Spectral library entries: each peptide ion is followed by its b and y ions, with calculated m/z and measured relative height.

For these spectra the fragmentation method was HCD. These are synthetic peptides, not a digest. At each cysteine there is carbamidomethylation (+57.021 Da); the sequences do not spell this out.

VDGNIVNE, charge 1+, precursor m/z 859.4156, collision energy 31
m/z 499.251 intensity 999 ion b5;
m/z 386.167 intensity 879 ion b4;
m/z 598.320 intensity 220 ion b6;
m/z 262.103 intensity 190 ion y2;
m/z 215.103 intensity 160 ion b2;
m/z 361.172 intensity 110 ion y3;
m/z 712.362 intensity 80 ion b7;
m/z 272.124 intensity 60 ion b3

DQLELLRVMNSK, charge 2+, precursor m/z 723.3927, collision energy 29
m/z 244.093 intensity 999 ion b2;
m/z 665.879 intensity 749 ion y11++;
m/z 1089.609 intensity 659 ion y9;
m/z 601.850 intensity 559 ion y10++;
m/z 1202.693 intensity 529 ion y10;
m/z 960.566 intensity 460 ion y8;
m/z 847.482 intensity 350 ion y7;
m/z 1098.598 intensity 330 ion b9;
m/z 234.145 intensity 320 ion y2;
m/z 357.177 intensity 260 ion b3;
m/z 1212.641 intensity 250 ion b10;
m/z 348.188 intensity 240 ion y3;
m/z 486.219 intensity 240 ion b4;
m/z 734.398 intensity 230 ion y6;
m/z 967.557 intensity 200 ion b8;
m/z 1299.673 intensity 190 ion b11;
m/z 147.113 intensity 160 ion y1;
m/z 868.489 intensity 160 ion b7;
m/z 479.228 intensity 150 ion y4;
m/z 578.297 intensity 140 ion y5;
m/z 599.304 intensity 90 ion b5;
m/z 545.308 intensity 50 ion y9++

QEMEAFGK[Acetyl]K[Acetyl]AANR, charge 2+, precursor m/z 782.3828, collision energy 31
m/z 828.469 intensity 999 ion y7;
m/z 975.537 intensity 829 ion y8;
m/z 1046.574 intensity 549 ion y9;
m/z 1306.657 intensity 430 ion y11;
m/z 1175.617 intensity 350 ion y10;
m/z 601.342 intensity 320 ion y5;
m/z 258.108 intensity 270 ion b2;
m/z 431.236 intensity 230 ion y4;
m/z 360.199 intensity 180 ion y3;
m/z 771.447 intensity 140 ion y6;
m/z 175.119 intensity 130 ion y1;
m/z 289.162 intensity 60 ion y2;
m/z 389.149 intensity 60 ion b3;
m/z 488.272 intensity 50 ion y8++;
m/z 1435.700 intensity 40 ion y12

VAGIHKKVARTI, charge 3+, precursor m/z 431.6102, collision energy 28
m/z 597.378 intensity 999 ion y11++;
m/z 561.859 intensity 619 ion y10++;
m/z 476.806 intensity 170 ion y8++;
m/z 687.451 intensity 140 ion y6;
m/z 171.113 intensity 100 ion b2;
m/z 815.546 intensity 100 ion y7;
m/z 559.356 intensity 90 ion y5;
m/z 460.288 intensity 50 ion y4;
m/z 408.277 intensity 20 ion y7++;
m/z 533.348 intensity 20 ion y9++;
m/z 367.737 intensity 10 ion b7++;
m/z 734.467 intensity 10 ion b7

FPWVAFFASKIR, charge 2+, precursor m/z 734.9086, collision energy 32
m/z 939.541 intensity 999 ion y8;
m/z 1038.609 intensity 500 ion y9;
m/z 1224.689 intensity 480 ion y10;
m/z 868.504 intensity 460 ion y7;
m/z 661.374 intensity 410 ion y11++;
m/z 721.436 intensity 320 ion y6;
m/z 431.208 intensity 240 ion b3;
m/z 245.128 intensity 210 ion b2;
m/z 530.276 intensity 200 ion b4;
m/z 574.367 intensity 170 ion y5;
m/z 175.119 intensity 140 ion y1;
m/z 601.313 intensity 130 ion b5;
m/z 612.848 intensity 110 ion y10++;
m/z 503.330 intensity 40 ion y4;
m/z 470.274 intensity 30 ion y8++;
m/z 748.382 intensity 30 ion b6

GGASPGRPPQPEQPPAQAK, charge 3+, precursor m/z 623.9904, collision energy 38
m/z 611.351 intensity 999 ion y6;
m/z 799.426 intensity 370 ion y15++;
m/z 186.087 intensity 300 ion b3;
m/z 514.298 intensity 230 ion y5;
m/z 965.505 intensity 190 ion y9;
m/z 722.389 intensity 170 ion y13++;
m/z 273.119 intensity 160 ion b4;
m/z 483.256 intensity 140 ion y9++;
m/z 218.150 intensity 130 ion y2;
m/z 147.113 intensity 90 ion y1;
m/z 750.900 intensity 90 ion y14++;
m/z 115.050 intensity 80 ion b2;
m/z 346.208 intensity 70 ion y3;
m/z 905.459 intensity 70 ion b10;
m/z 1287.669 intensity 70 ion y12;
m/z 306.179 intensity 50 ion y6++;
m/z 583.295 intensity 50 ion b7;
m/z 417.246 intensity 40 ion y4;
m/z 644.338 intensity 40 ion y12++;
m/z 739.410 intensity 40 ion y7;
m/z 842.942 intensity 30 ion y16++;
m/z 868.452 intensity 30 ion y8;
m/z 878.460 intensity 30 ion y17++;
m/z 257.653 intensity 20 ion y5++;
m/z 453.233 intensity 20 ion b10++;
m/z 566.281 intensity 20 ion b12++;
m/z 1131.554 intensity 20 ion b12

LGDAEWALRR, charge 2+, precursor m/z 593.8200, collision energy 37
m/z 451.254 intensity 999 ion y7++;
m/z 175.119 intensity 509 ion y1;
m/z 351.214 intensity 330 ion y5++;
m/z 286.140 intensity 300 ion b3;
m/z 537.278 intensity 140 ion y9++;
m/z 171.113 intensity 110 ion b2;
m/z 508.767 intensity 100 ion y8++;
m/z 701.421 intensity 90 ion y5;
m/z 1012.521 intensity 90 ion b9;
m/z 515.341 intensity 80 ion y4;
m/z 357.177 intensity 60 ion b4;
m/z 415.735 intensity 60 ion y6++;
m/z 444.304 intensity 40 ion y3;
m/z 486.219 intensity 40 ion b5;
m/z 830.463 intensity 40 ion y6;
m/z 743.336 intensity 30 ion b7;
m/z 901.500 intensity 30 ion y7;
m/z 1073.549 intensity 30 ion y9;
m/z 331.220 intensity 20 ion y2;
m/z 672.299 intensity 20 ion b6;
m/z 1016.527 intensity 10 ion y8

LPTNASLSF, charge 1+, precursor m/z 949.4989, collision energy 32
m/z 497.272 intensity 999 ion b5;
m/z 584.304 intensity 768 ion b6;
m/z 426.235 intensity 653 ion b4;
m/z 211.144 intensity 403 ion b2;
m/z 312.192 intensity 269 ion b3;
m/z 253.118 intensity 250 ion y2;
m/z 697.388 intensity 211 ion b7;
m/z 836.415 intensity 211 ion y8;
m/z 784.420 intensity 115 ion b8;
m/z 166.086 intensity 38 ion y1;
m/z 638.314 intensity 19 ion y6

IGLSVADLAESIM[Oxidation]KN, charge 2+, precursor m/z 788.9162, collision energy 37
m/z 408.191 intensity 999 ion y3;
m/z 171.113 intensity 976 ion b2;
m/z 261.156 intensity 908 ion y2;
m/z 608.307 intensity 522 ion y5;
m/z 1107.535 intensity 454 ion y10;
m/z 808.387 intensity 397 ion y7;
m/z 284.197 intensity 363 ion b3;
m/z 371.229 intensity 363 ion b4;
m/z 737.350 intensity 340 ion y6;
m/z 1036.498 intensity 250 ion y9;
m/z 921.471 intensity 238 ion y8;
m/z 521.275 intensity 227 ion y4;
m/z 133.061 intensity 216 ion y1;
m/z 656.361 intensity 159 ion b7;
m/z 1293.635 intensity 136 ion y12;
m/z 1206.604 intensity 125 ion y11;
m/z 1463.741 intensity 34 ion y14

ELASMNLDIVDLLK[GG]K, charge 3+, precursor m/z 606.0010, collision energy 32
m/z 730.446 intensity 999 ion y5;
m/z 829.514 intensity 779 ion y6;
m/z 389.251 intensity 509 ion y2;
m/z 1057.625 intensity 350 ion y8;
m/z 502.335 intensity 340 ion y3;
m/z 615.419 intensity 320 ion y4;
m/z 942.598 intensity 240 ion y7;
m/z 874.398 intensity 210 ion b8;
m/z 243.134 intensity 200 ion b2;
m/z 1170.709 intensity 120 ion y9;
m/z 646.286 intensity 100 ion b6;
m/z 415.261 intensity 60 ion y6++;
m/z 987.482 intensity 60 ion b9;
m/z 759.371 intensity 50 ion b7;
m/z 147.113 intensity 40 ion y1;
m/z 532.244 intensity 40 ion b5;
m/z 1284.752 intensity 40 ion y10;
m/z 314.171 intensity 30 ion b3;
m/z 585.858 intensity 30 ion y9++;
m/z 642.880 intensity 30 ion y10++;
m/z 835.445 intensity 30 ion b14++

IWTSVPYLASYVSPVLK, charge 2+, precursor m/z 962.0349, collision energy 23
m/z 1336.751 intensity 999 ion y12;
m/z 587.319 intensity 200 ion b5;
m/z 300.171 intensity 80 ion b2;
m/z 963.551 intensity 60 ion y9;
m/z 1623.899 intensity 60 ion y15;
m/z 401.218 intensity 40 ion b3;
m/z 456.318 intensity 40 ion y4;
m/z 668.879 intensity 40 ion y12++;
m/z 892.514 intensity 40 ion y8;
m/z 1522.852 intensity 40 ion y14;
m/z 488.250 intensity 30 ion b4;
m/z 543.350 intensity 30 ion y5;
m/z 812.453 intensity 20 ion y15++;
m/z 1076.635 intensity 20 ion y10;
m/z 1239.698 intensity 20 ion y11;
m/z 1435.820 intensity 20 ion y13;
m/z 642.419 intensity 10 ion y6;
m/z 805.482 intensity 10 ion y7

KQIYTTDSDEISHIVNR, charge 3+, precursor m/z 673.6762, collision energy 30
m/z 725.405 intensity 999 ion y6;
m/z 825.392 intensity 809 ion y14++;
m/z 881.934 intensity 719 ion y15++;
m/z 743.860 intensity 549 ion y13++;
m/z 388.230 intensity 490 ion y3;
m/z 638.373 intensity 410 ion y5;
m/z 501.314 intensity 370 ion y4;
m/z 937.463 intensity 320 ion b8;
m/z 693.336 intensity 310 ion y12++;
m/z 838.489 intensity 280 ion y7;
m/z 363.206 intensity 270 ion y6++;
m/z 370.245 intensity 270 ion b3;
m/z 816.399 intensity 250 ion b14++;
m/z 1181.532 intensity 250 ion b10;
m/z 585.299 intensity 230 ion y10++;
m/z 945.963 intensity 220 ion y16++;
m/z 319.690 intensity 210 ion y5++;
m/z 1169.591 intensity 190 ion y10;
m/z 967.532 intensity 180 ion y8;
m/z 1052.490 intensity 180 ion b9;
m/z 175.119 intensity 170 ion y1;
m/z 1284.618 intensity 160 ion y11;
m/z 257.161 intensity 150 ion b2;
m/z 533.308 intensity 130 ion b4;
m/z 642.813 intensity 130 ion y11++;
m/z 1385.666 intensity 130 ion y12;
m/z 1082.559 intensity 120 ion y9;
m/z 289.162 intensity 110 ion y2;
m/z 484.270 intensity 110 ion y8++;
m/z 850.430 intensity 110 ion b7;
m/z 1486.713 intensity 100 ion y13;
m/z 419.748 intensity 90 ion y7++;
m/z 1381.648 intensity 90 ion b12;
m/z 759.857 intensity 70 ion b13++;
m/z 634.356 intensity 50 ion b5

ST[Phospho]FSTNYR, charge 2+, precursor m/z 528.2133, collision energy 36
m/z 640.305 intensity 999 ion y5;
m/z 553.273 intensity 280 ion y4;
m/z 787.373 intensity 260 ion y6;
m/z 175.119 intensity 150 ion y1;
m/z 452.225 intensity 120 ion y3;
m/z 338.182 intensity 70 ion y2;
m/z 269.053 intensity 20 ion b2

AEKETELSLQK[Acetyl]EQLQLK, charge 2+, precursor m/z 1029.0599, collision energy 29
m/z 1256.721 intensity 999 ion y10;
m/z 929.020 intensity 470 ion y15++;
m/z 1169.689 intensity 470 ion y9;
m/z 458.225 intensity 460 ion b4;
m/z 1369.805 intensity 450 ion y11;
m/z 1056.605 intensity 440 ion y8;
m/z 928.546 intensity 430 ion y7;
m/z 801.399 intensity 420 ion b7;
m/z 758.441 intensity 320 ion y6;
m/z 1599.895 intensity 310 ion y13;
m/z 688.315 intensity 290 ion b6;
m/z 260.197 intensity 270 ion y2;
m/z 629.398 intensity 260 ion y5;
m/z 501.340 intensity 220 ion y4;
m/z 1498.848 intensity 220 ion y12;
m/z 388.255 intensity 210 ion y3;
m/z 329.182 intensity 200 ion b3;
m/z 559.272 intensity 180 ion b5;
m/z 1129.573 intensity 150 ion b10;
m/z 1001.515 intensity 140 ion b9;
m/z 1728.938 intensity 130 ion y14;
m/z 888.431 intensity 120 ion b8;
m/z 1299.679 intensity 90 ion b11;
m/z 147.113 intensity 80 ion y1;
m/z 1428.722 intensity 80 ion b12;
m/z 1556.780 intensity 80 ion b13;
m/z 1669.864 intensity 80 ion b14;
m/z 835.436 intensity 40 ion b14++;
m/z 993.541 intensity 40 ion y16++;
m/z 778.894 intensity 30 ion b13++;
m/z 899.465 intensity 30 ion b15++;
m/z 1797.923 intensity 30 ion b15